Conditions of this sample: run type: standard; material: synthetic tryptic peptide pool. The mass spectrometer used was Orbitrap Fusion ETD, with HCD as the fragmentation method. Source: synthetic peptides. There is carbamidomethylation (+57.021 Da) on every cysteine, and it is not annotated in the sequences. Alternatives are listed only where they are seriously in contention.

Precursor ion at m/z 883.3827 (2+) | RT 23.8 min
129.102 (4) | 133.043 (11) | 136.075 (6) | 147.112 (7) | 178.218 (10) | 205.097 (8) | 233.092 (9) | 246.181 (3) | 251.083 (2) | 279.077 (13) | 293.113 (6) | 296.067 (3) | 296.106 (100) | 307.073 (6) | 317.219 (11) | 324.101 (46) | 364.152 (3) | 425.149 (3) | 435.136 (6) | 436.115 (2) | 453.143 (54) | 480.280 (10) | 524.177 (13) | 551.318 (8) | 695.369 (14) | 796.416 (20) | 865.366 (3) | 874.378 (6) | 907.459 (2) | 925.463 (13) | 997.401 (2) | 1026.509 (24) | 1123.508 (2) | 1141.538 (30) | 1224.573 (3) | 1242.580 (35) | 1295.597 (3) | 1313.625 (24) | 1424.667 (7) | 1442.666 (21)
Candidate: CYEATDTETGSAYAVK
How sure: very high, 99%
Modifications: only the fixed ones
Monoisotopic mass: 1764.7512 Da
Precursor mass error: -0.2 ppm
Bond coverage: 13 of 15
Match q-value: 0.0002
Observed mass: 1764.751 Da
What each peak is:
y1-H2O: 129.102
a1: 133.043
immonium Y: 136.075
y1: 147.112
y2: 246.181
YE internal: 293.113
a2: 296.106
y3: 317.219
b2: 324.101
YEA internal: 364.152
a3: 425.149
b3-H2O: 435.136
b3: 453.143
y4: 480.280
b4: 524.177
y5: 551.318
y7: 695.369
y8: 796.416
precursor-H2O²⁺: 874.378
y9-H2O: 907.459
y9: 925.463
y10: 1026.509
y11-H2O: 1123.508
y11: 1141.538
y12-H2O: 1224.573
y12: 1242.580
y13-H2O: 1295.597
y13: 1313.625
y14-H2O: 1424.667
y14: 1442.666